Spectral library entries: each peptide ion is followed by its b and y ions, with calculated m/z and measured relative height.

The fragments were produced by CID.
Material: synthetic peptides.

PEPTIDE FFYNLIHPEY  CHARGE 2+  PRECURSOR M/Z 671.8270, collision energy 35
295.144	30	b2
311.124	1	y2
329.663	1	y5++
408.177	47	y3
458.207	9	b3
468.242	21	b7++
516.769	1	b8++
524.759	33	y8++
545.235	77	y4
572.250	13	b4
581.290	34	b9++
598.293	4	y9++
658.320	74	y5
685.334	26	b5
771.404	19	y6
798.419	40	b6
885.446	31	y7
935.477	42	b7
1032.530	3	b8
1048.510	100	y8
1161.573	5	b9
1195.578	4	y9

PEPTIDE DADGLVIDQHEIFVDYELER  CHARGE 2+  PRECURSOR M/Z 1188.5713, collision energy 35
417.246	6	y3
472.204	10	b5
546.288	8	y4
571.272	24	b6
656.825	4	y10++
684.356	16	b7
709.352	100	y5
725.354	4	y11++
727.352	4	b13++
789.383	6	y12++
799.383	10	b8
824.378	47	y6
846.897	4	y13++
903.439	6	y14++
923.447	37	y7
927.442	14	b9
1009.515	14	y16++
1036.994	8	b18++
1038.026	24	y17++
1064.501	20	b10
1070.515	80	y8
1095.539	12	y18++
1101.516	2	b19++
1131.058	12	y19++
1193.543	10	b11
1306.627	41	b12
1312.642	27	y10
1449.701	45	y11
1453.696	6	b13
1552.764	24	b14
1577.759	24	y12
1667.791	22	b15
1692.786	33	y13
1805.870	14	y14
1904.939	4	y15

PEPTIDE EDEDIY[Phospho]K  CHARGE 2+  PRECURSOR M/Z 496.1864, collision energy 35
147.113	2	y1
245.077	7	b2
374.119	9	b3
390.142	100	y2
431.665	2	y6++
489.146	1	b4
503.227	26	y3
602.230	2	b5
618.253	31	y4
747.296	7	y5
845.260	1	b6

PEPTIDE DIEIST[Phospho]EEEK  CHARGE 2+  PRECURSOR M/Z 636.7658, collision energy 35
229.118	30	b2
276.155	17	y2
358.161	61	b3
401.647	5	y6++
405.198	16	y3
458.189	1	y7++
471.245	50	b4
522.710	45	y8++
534.241	15	y4
558.277	22	b5
579.252	38	y9++
715.255	25	y5
739.291	2	b6
802.287	100	y6
868.334	9	b7
915.371	67	y7
997.376	10	b8
1044.413	49	y8
1126.419	37	b9